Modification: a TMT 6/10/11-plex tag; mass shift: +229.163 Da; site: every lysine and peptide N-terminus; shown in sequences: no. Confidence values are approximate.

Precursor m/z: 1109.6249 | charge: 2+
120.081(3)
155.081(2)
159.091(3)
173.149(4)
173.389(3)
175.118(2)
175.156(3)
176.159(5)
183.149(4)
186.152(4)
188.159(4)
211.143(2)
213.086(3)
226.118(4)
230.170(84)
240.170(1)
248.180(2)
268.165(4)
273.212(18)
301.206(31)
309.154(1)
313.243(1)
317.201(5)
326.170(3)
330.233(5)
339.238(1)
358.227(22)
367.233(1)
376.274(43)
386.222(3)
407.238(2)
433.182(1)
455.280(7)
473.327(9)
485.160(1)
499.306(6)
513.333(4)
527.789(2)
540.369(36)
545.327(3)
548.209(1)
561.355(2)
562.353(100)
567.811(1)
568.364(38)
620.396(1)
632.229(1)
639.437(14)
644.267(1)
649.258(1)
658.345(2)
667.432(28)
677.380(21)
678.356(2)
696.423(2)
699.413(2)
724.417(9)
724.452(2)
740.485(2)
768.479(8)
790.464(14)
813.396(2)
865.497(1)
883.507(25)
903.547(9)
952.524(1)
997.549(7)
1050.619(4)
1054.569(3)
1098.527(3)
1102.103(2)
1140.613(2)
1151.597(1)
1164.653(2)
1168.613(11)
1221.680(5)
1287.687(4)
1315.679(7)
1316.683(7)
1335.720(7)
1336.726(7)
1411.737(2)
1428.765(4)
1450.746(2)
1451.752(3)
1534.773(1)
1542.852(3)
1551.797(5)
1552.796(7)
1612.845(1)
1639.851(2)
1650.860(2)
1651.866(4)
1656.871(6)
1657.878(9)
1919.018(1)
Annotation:
- 376.274: y1
- 562.353: y2
- 677.380: y3
- 790.464: y4
- 903.547: y5
- 1050.619: y6
- 1164.653: y7
- 1221.680: y8
- 1335.720: y9
- 1450.746: y10
- 1551.797: y11
- 1650.860: y12
- 301.206: b1
- 358.227: b2
- 455.280: b3
- 568.364: b4
- 667.432: b5
- 768.479: b6
- 883.507: b7
- 997.549: b8
- 1054.569: b9
- 1168.613: b10
- 1315.679: b11
- 1428.765: b12
- 1656.871: b14
- 545.327: y2-NH3
- 1534.773: y11-NH3
- 865.497: b7-H2O
- 1411.737: b12-NH3
- 1639.851: b14-NH3
- 273.212: a1
- 330.233: a2
- 540.369: a4
- 639.437: a5
- 740.485: a6
- 1140.613: a10
- 1287.687: a11
- 155.081: int(GP)
- 183.149: int(PI-CO)
- 211.143: int(PI)
- 268.165: int(GPI)
- 367.233: int(GPIV)
- 433.182: int(NGNF)
- 120.081: imm. F
- 159.091: imm. W
- 230.170: whole tag
- 1316.683: b11 M+1
- 1336.726: y9 M+1
- 1451.752: y10 M+1
- 1552.796: y11 M+1
- 1651.866: y12 M+1
- 1657.878: b14 M+1
Match: AGPIVTDNGNFLLDWK [0.90]
Chemical formula: C97[13C]8H162N22[15N]2O28 | Calculated monoisotopic mass: 2217.2199 Da | Precursor mass error: +6.9 ppm | Intensity explained: 85% | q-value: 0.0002 | Observed mass: 2217.235 Da

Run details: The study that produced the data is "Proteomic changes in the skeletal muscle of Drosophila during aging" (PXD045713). Species of origin: Drosophila melanogaster. Sample conditions: run type: fraction series; strain: w1118; material: thorax (skeletal muscle), male; mixed conditions: age 1 week and 8 weeks; fraction: 2. The protease here was trypsin. These are HCD spectra acquired on Orbitrap Fusion.